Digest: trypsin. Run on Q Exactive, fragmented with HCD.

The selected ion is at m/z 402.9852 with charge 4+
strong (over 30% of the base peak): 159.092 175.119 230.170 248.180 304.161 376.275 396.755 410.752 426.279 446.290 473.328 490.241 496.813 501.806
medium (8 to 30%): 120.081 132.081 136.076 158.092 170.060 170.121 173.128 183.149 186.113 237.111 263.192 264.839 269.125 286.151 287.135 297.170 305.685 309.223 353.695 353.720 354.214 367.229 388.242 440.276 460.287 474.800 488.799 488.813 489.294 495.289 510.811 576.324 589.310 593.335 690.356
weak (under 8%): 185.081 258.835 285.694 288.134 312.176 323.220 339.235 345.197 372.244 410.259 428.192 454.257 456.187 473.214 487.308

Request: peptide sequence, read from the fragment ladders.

The precursor appears at m/z 402.9852 with charge 4+; its neutral mass is 1607.912 Da.

Reading from the C-terminal end, the y series starts at water plus a proton (19.018):
y1 175.119: +156.101 = R
y2 304.161: +129.042 = E
y3 490.241: +186.080 = W
y4 589.310: +99.069 = V
y5 690.356: +101.046 = T
Last y ion to MH+: 918.56 = a gap, not read here

The b-ion series, read from the N-terminus, with a start of 1.007 (one proton):
b1 367.229: +366.222 = H with the terminal +229.16
b2 454.257: +87.028 = S

Given the precursor mass, the b ion at 454.257 and the y ion at 690.356 break bonds that are 465.31 apart: a gap, not read here

Partial sequence: [+229.1629]-HS(465.31 Da)TVWER.

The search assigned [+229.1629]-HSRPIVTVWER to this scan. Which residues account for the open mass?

465.31 Da is RPIV, whose residues add up to 465.306.
Its calculated mass is 1607.910 Da, and the precursor gives 1607.912.

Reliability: almost certain
Peak labels:
- y1-NH3, 158.09
- Imm-W, 159.09
- y1, 175.12
- tag ion, 230.17
- y3-NH3^2, 237.11
- y2-H2O, 286.15
- y2-NH3, 287.14
- b3-NH3^2, 297.17
- y2, 304.16
- b3^2, 305.69
- a1, 339.24
- b4^2, 354.21
- b1, 367.23
- b5^2, 410.75
- b2, 454.26
- b6^2, 460.29
- y3-NH3, 473.21
- y3, 490.24
- b7-H2O^2, 501.81
- b7^2, 510.81
- y4, 589.31
- b3-NH3, 593.34
- y5, 690.36